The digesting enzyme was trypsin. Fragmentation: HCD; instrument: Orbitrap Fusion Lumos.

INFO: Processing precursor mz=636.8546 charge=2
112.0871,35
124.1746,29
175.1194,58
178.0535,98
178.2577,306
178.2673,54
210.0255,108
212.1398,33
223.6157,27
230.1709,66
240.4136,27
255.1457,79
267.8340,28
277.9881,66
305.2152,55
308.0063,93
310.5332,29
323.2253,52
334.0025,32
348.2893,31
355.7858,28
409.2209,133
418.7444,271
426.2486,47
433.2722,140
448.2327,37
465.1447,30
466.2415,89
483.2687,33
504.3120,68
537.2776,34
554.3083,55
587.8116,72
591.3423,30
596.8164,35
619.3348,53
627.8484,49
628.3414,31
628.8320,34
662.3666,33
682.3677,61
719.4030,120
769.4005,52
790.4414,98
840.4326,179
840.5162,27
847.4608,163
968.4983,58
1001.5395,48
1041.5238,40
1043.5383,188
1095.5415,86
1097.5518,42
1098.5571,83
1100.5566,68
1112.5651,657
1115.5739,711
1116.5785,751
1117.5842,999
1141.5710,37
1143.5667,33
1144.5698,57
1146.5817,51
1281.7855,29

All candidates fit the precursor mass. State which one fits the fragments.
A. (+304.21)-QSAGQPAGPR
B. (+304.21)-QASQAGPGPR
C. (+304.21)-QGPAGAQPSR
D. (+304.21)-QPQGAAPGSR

Option: B; peptide: (+304.21)-QASQAGPGPR. Compare the matched b and y ions: 6 for A, 14 for B, 3 for C and 3 for D.

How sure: confident
Interpreted peaks:
* 112.0871 = Imm-R-NH3
* 175.1194 = y1
* 255.1457 = y2-NH3
* 305.2152 = tag ion
* 409.2209 = y4-NH3
* 426.2486 = y4
* 433.2722 = b1
* 466.2415 = y5-NH3
* 483.2687 = y5
* 504.3120 = b2
* 537.2776 = y6-NH3
* 554.3083 = y6
* 591.3423 = b3
* 627.8484 = p-H2O^2
* 628.3414 = p-NH3^2
* 682.3677 = y7
* 719.4030 = b4
* 769.4005 = y8
* 790.4414 = b5
* 840.4326 = y9
* 847.4608 = b6
* 1001.5395 = b8